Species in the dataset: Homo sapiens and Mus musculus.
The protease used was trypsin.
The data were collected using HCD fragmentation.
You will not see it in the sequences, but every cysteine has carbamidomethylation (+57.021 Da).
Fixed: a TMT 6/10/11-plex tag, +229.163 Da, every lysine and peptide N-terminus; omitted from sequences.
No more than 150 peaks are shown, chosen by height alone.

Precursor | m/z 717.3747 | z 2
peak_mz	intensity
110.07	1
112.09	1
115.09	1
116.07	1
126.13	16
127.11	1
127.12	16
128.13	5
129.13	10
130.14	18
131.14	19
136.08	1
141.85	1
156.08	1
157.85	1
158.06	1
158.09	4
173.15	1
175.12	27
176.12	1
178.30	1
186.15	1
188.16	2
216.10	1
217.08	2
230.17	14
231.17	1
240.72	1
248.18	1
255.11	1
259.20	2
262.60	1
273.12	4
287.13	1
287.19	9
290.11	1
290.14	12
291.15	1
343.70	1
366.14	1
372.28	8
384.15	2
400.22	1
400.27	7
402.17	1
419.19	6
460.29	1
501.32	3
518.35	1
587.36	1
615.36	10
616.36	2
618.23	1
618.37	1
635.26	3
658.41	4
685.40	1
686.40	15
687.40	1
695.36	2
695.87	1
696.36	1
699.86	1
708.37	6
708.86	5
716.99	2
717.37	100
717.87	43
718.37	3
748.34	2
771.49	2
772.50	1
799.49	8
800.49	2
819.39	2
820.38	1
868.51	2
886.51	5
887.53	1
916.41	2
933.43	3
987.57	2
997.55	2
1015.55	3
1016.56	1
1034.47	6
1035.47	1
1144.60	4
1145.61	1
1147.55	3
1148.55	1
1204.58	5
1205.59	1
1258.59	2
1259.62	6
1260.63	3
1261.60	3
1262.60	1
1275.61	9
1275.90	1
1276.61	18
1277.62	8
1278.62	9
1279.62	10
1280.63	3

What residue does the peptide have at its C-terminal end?
Arginine, i.e. R.

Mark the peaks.
175.12  y1 +R
290.14  y2 +D
419.19  y3 +E
635.26  y5 +SE
748.34  y6 +L
819.39  y7 +A
933.43  y8 +N
1034.47  y9 +T
1147.55  y10 +I
287.19  b1 +G
400.27  b2 +I
501.32  b3 +T
615.36  b4 +N
686.40  b5 +A
799.49  b6 +L
886.51  b7 +S
1015.55  b8 +E
1144.60  b9 +E
1259.62  b10 +D
158.09  y1-NH3
273.12  y2-NH3
618.23  y5-NH3
868.51  b7-H2O
997.55  b8-H2O
259.20  a1
372.28  a2
658.41  a5
771.49  a6
987.57  a8
708.37  precursor-H2O²⁺
708.86  precursor-NH3²⁺
717.37  precursor²⁺
216.10  TN internal
217.08  SE internal
287.13  TNA internal
400.22  ITNA internal
112.09  R-NH3 immonium
230.17  intact tag
126.13  reporter
127.12  reporter
128.13  reporter
129.13  reporter
130.14  reporter
131.14  reporter
176.12  y1 isotope
231.17  intact tag isotope
291.15  y2 isotope
717.87  precursor²⁺ isotope
718.37  precursor²⁺ 2nd isotope
772.50  a6 isotope
800.49  b6 isotope
820.38  y7 isotope
1016.56  b8 isotope
1035.47  y9 isotope
1145.61  b9 isotope
1148.55  y10 isotope
1260.63  b10 isotope

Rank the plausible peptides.
GITNALSEEDR
Chance of being right: 0.99

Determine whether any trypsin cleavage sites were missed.
No missed sites.

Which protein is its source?
Bifunctional glutamate/proline--tRNA ligase (Eprs1, Q8CGC7, Mus musculus), residues 1310 to 1320.

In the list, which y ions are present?
y1, y2, y3, y5, y6, y7, y8, y9 and y10.